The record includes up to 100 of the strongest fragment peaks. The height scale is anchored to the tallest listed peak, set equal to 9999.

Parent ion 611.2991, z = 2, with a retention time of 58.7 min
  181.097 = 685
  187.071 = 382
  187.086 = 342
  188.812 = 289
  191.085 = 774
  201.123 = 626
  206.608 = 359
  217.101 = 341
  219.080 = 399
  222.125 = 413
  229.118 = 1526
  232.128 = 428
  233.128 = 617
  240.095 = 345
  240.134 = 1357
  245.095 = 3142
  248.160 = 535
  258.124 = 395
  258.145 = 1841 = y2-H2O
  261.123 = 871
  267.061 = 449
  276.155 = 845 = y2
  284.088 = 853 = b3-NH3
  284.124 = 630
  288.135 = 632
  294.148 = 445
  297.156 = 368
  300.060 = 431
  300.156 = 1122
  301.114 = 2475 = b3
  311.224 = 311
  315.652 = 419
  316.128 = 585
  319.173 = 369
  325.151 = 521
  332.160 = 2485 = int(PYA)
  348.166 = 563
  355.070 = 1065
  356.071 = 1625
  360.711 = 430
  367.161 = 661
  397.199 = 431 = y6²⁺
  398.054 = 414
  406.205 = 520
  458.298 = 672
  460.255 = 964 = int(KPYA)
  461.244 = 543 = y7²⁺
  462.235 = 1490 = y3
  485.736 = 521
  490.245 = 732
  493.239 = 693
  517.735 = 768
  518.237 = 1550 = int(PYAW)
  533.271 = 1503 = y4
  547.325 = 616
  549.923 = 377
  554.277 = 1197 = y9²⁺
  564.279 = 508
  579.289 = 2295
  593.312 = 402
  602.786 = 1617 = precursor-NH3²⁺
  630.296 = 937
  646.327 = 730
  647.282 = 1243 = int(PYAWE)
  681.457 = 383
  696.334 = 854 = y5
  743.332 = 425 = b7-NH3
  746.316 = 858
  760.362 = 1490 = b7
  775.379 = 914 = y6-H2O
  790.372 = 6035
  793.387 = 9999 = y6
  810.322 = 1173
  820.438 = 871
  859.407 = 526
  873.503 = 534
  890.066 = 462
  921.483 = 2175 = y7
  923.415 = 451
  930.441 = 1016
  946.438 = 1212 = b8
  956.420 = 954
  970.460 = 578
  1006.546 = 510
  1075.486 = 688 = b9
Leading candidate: NGEKPYAWEK
Match confidence: high
PTMs: none
Error: +0.9 ppm
Share of listed intensity explained: 43%
Backbone bonds with an ion: 8 of 9
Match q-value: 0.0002
Organism: Chlorobaculum tepidum
Neutral mass: 1220.584 Da
Order not shown by the fragments: G2-E3

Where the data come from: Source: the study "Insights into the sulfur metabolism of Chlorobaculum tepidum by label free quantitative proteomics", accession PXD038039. Derived from Chlorobaculum tepidum TLS. Experimental condition: material: whole cell lysate; time: 40 hours post incubation. Cleavage enzyme: trypsin. The fragmentation method was HCD.